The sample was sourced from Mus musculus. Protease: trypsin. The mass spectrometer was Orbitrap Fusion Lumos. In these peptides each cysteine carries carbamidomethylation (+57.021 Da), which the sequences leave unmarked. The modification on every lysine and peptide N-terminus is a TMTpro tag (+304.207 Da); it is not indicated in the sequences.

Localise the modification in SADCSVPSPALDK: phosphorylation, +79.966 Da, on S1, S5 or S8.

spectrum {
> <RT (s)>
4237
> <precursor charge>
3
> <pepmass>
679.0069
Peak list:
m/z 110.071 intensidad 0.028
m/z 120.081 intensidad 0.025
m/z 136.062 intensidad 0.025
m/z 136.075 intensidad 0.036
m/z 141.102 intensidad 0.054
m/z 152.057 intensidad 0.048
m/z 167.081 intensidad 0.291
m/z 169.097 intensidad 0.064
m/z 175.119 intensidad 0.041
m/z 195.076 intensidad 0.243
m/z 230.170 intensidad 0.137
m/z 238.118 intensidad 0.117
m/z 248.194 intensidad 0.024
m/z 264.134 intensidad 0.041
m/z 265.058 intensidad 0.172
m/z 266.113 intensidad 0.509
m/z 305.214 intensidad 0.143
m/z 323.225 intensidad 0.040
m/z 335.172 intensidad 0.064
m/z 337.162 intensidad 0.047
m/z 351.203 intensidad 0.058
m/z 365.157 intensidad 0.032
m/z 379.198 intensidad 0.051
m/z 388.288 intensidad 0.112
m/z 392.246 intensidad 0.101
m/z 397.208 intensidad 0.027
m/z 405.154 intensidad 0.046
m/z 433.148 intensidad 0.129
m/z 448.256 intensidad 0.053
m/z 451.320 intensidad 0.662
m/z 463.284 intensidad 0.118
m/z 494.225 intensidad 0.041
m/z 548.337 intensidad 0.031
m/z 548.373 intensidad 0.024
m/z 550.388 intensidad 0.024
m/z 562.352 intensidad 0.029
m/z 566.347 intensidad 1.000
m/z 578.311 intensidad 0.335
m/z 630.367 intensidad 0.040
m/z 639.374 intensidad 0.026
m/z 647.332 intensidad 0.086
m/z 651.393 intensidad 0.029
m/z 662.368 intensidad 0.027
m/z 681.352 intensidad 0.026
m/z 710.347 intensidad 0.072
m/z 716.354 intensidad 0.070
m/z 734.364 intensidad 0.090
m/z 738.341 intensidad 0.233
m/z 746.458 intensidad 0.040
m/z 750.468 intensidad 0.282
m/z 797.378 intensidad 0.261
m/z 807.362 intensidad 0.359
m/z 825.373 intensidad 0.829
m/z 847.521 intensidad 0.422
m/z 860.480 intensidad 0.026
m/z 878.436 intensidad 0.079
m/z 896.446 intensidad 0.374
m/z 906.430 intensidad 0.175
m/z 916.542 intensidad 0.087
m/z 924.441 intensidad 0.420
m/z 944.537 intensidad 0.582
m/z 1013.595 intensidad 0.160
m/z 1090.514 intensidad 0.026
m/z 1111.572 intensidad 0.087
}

Site = S8; peptide = SADCSVPS[Phospho]PALDK. Agreement with b5 at 825.373, b6 at 924.441 and y7 at 1111.572 is found for S8 but not for S5. b3 at 578.311, b5 at 825.373 and b6 at 924.441 can be matched with the modification on S8, but not with it on S1.

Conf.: confident
Fragment assignments: 451.320 -> y1 +K | 566.347 -> y2 +D | 750.468 -> y4 +AL | 847.521 -> y5 +P | 1111.572 -> y7 +PS[Phospho] | 392.246 -> b1 +S | 463.284 -> b2 +A | 578.311 -> b3 +D | 738.341 -> b4 +C | 825.373 -> b5 +S | 924.441 -> b6 +V | 548.337 -> y2-H2O | 916.542 -> y6-H3PO4 | 1013.595 -> y7-H3PO4 | 807.362 -> b5-H2O | 906.430 -> b6-H2O | 1090.514 -> b8-H3PO4 | 710.347 -> a4 | 797.378 -> a5 | 896.446 -> a6 | 141.102 -> int. PA-CO | 169.097 -> int. PA | 265.058 -> int. PS[Phospho] | 397.208 -> int. PALD | 433.148 -> int. PS[Phospho]PA | 305.214 -> cleaved tag